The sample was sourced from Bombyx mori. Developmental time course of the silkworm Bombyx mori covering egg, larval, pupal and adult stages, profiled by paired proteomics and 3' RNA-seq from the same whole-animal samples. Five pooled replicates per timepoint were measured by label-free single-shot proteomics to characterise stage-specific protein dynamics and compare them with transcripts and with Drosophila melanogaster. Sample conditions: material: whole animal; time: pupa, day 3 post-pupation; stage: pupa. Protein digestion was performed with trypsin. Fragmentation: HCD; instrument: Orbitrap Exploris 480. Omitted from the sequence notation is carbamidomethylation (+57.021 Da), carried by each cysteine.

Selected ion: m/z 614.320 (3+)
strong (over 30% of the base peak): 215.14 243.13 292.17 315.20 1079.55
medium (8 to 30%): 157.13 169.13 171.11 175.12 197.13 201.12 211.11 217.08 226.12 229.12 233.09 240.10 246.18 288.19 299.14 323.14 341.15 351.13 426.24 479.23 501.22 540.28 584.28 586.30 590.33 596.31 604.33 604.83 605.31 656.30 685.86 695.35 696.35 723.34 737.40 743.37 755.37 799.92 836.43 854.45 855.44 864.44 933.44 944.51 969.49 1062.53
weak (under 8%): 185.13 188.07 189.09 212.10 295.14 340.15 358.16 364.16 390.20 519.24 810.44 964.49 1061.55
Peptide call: LELDYKPQVVHENEK (99%)
Mods: none | Molecular formula: C82H129N21O27 | Theoretical neutral mass: 1839.9367 Da | Share of listed intensity explained: 50% | Bond coverage: 11 of 14 | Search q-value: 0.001 | Source protein: Beta-ureidopropionase (100329149, D2Y5R5) | Precursor neutral mass: 1839.938 Da | Order taken from the database: P7-Q8, N13-K15
Peak annotations:
ion	m/z
y3	390.20
y4	519.24
y5	656.30
y6	755.37
y7	854.45
y9	1079.55
y9++	540.28
y10++	604.33
y11++	685.86
y12++	743.37
y13++	799.92
y14++	864.44
b2	243.13
y7-H2O	836.43
y8-H2O	964.49
y9-NH3	1062.53
y14-H2O++	855.44
a2	215.14
internal LD-CO	201.12
internal PQ	226.12
internal LD	229.12
internal YK	292.17
internal ELD	358.16
y10++ iso1	604.83